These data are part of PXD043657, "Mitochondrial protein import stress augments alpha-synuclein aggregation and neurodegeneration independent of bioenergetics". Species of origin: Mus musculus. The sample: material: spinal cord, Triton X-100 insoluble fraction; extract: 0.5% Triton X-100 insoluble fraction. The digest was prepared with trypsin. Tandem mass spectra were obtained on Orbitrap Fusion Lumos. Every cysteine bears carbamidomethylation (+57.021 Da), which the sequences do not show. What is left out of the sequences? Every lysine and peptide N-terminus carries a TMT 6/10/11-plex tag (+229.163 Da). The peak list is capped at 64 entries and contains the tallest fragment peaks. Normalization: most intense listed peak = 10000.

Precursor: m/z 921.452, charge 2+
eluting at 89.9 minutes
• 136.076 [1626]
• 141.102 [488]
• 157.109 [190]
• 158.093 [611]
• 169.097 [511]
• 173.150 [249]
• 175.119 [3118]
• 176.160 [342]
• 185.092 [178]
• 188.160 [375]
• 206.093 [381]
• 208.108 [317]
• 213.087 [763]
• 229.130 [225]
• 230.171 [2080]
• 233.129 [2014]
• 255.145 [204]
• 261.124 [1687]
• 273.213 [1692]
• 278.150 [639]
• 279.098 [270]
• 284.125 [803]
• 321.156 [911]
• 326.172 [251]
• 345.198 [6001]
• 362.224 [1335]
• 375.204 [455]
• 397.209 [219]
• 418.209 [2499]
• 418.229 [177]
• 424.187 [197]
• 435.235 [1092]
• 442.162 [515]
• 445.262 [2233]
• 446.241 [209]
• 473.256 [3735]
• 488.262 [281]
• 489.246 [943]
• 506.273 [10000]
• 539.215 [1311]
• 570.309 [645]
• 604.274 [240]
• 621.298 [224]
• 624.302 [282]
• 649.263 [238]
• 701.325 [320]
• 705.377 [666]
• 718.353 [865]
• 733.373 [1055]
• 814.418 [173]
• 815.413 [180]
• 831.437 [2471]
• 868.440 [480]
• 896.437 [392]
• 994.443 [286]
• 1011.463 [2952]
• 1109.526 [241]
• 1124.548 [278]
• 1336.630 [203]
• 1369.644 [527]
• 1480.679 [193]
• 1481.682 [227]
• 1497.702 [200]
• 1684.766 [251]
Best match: DQPYYDIPDAPYR - 99%
Share of listed intensity explained: 88%; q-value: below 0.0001; Source protein: Phosphatidylinositol 4-kinase alpha (Pi4ka, E9Q3L2); Position in protein: 1031-1043; Organism: Mus musculus; Order taken from the database: P11-Y12
Peak annotations: 175.12 (y1), 435.24 (y3), 506.27 (y4), 621.30 (y5), 718.35 (y6), 831.44 (y7), 1109.53 (y9), 1369.64 (y11), 1497.70 (y12), 345.20 (b1), 473.26 (b2), 570.31 (b3), 733.37 (b4), 896.44 (b5), 1011.46 (b6), 1124.55 (b7), 1336.63 (b9), 157.11 (y1-H2O), 158.09 (y1-NH3), 321.16 (y2-NH3), 418.21 (y3-NH3), 488.26 (y4-H2O), 489.25 (y4-NH3), 604.27 (y5-NH3), 701.33 (y6-NH3), 814.42 (y7-NH3), 1480.68 (y12-NH3), 994.44 (b6-NH3), 445.26 (a2), 705.38 (a4), 868.44 (a5), 141.10 (internal AP-CO), 169.10 (internal AP), 185.09 (internal PD-CO), 213.09 (internal PD), 233.13 (internal PY-CO), 261.12 (internal PY), 279.10 (internal YD), 284.13 (internal PDA), 326.17 (internal DIP), 397.21 (internal IPDA), 424.19 (internal PYY), 442.16 (internal YYD), 539.22 (internal PYYD), 136.08 (immonium Y), 230.17 (cleaved tag), 1481.68 (y12-NH3 iso1)